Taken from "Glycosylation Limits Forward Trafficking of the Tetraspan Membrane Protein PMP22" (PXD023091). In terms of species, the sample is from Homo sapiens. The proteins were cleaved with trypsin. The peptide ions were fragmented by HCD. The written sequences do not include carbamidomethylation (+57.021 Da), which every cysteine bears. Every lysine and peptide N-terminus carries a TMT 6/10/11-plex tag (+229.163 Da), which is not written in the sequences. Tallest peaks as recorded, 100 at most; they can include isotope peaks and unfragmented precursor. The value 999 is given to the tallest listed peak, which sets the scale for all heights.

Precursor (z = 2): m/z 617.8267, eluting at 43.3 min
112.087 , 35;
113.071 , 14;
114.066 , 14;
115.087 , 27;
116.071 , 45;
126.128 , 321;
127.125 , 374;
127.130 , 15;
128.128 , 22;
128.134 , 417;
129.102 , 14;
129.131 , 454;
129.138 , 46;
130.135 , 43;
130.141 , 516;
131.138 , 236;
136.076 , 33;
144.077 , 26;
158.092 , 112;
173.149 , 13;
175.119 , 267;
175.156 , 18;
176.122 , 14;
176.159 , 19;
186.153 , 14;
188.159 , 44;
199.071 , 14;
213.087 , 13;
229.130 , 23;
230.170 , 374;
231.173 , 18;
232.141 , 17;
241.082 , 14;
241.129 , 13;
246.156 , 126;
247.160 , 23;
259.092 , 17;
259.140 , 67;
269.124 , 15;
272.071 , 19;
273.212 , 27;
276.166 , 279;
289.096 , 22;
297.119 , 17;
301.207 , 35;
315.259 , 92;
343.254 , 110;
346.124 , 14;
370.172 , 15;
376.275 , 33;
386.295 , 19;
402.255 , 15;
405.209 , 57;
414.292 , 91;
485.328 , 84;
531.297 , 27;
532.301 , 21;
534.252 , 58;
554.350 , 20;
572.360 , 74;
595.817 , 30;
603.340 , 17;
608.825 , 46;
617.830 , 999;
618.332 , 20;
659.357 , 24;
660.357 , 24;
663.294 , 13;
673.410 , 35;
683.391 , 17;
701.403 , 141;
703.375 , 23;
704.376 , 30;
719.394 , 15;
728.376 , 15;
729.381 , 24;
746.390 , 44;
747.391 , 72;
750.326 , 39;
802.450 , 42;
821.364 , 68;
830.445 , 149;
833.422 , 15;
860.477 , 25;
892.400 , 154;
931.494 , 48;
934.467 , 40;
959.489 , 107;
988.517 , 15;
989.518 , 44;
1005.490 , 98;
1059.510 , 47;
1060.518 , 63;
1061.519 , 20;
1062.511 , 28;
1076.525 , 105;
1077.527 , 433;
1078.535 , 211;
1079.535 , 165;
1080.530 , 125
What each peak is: 175.12 y1 +R, 276.17 y2 +T, 405.21 y3 +E, 534.25 y4 +E, 663.29 y5 +E, 750.33 y6 +S, 821.36 y7 +A, 892.40 y8 +A, 343.25 b1 +L, 414.29 b2 +A, 485.33 b3 +A, 572.36 b4 +S, 701.40 b5 +E, 830.45 b6 +E, 959.49 b7 +E, 158.09 y1-NH3, 259.14 y2-NH3, 554.35 b4-H2O, 683.39 b5-H2O, 315.26 a1, 386.30 a2, 673.41 a5, 802.45 a6, 931.49 a7, 608.83 precursor-H2O++, 617.83 precursor++, 241.08 int EE-H2O, 259.09 int EE, 346.12 int SEE, 112.09 R-NH3 immonium, 230.17 intact tag, 126.13 tag reporter, 127.13 tag reporter, 127.13 tag reporter, 128.13 tag reporter, 128.13 tag reporter, 129.13 tag reporter, 129.14 tag reporter, 130.14 tag reporter, 130.14 tag reporter, 131.14 tag reporter, 176.12 y1 isotope, 231.17 intact tag isotope, 618.33 precursor++ isotope
Match: LAASEEETR
Posterior probability: 0.99
Calculated mass: 1233.6404 Da
Explained intensity: 71%
Protein match: Centrosomal protein of 131 kDa (CEP131, Q9UPN4)
Protein positions: 1008-1016